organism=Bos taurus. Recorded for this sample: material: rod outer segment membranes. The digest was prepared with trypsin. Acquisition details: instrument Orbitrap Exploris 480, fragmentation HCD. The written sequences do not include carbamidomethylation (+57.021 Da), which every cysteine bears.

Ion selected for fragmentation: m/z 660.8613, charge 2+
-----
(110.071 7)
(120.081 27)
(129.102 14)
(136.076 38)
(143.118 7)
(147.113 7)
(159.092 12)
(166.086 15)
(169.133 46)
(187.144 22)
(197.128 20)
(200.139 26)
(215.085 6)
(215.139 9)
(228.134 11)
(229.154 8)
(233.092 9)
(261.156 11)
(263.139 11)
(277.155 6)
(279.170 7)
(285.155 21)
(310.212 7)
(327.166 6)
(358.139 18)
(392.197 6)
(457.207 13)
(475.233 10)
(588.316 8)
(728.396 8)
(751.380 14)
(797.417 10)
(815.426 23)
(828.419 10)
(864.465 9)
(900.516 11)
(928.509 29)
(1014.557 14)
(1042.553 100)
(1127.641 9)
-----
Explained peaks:
120.081: imm(F)
166.086: y(1)
187.144: a(2)
197.128: b(2)-H2O
200.139: LN-CO internal
215.139: b(2)
228.134: LN internal
279.170: y(2)
310.212: b(3)-H2O
728.396: b(6)
797.417: b(7)-H2O
815.426: b(7)
900.516: a(8)
928.509: b(8)
1014.557: a(9)
1042.553: b(9)
ID: TLLRDESLNIF (confidence 0.99)
Elemental formula: C59H97N15O19
Calculated mass: 1319.7085 Da
Bond coverage: 6 of 10
Protein match: Rod cGMP-specific 3',5'-cyclic phosphodiesterase subunit alpha (PDE6A, P11541)
Position in protein: 637-647
Taxon: Bos taurus
Observed mass: 1319.708 Da
Cleavage: one end was not made by the enzyme
Residues the ladder does not order: T1-L2, L3-E6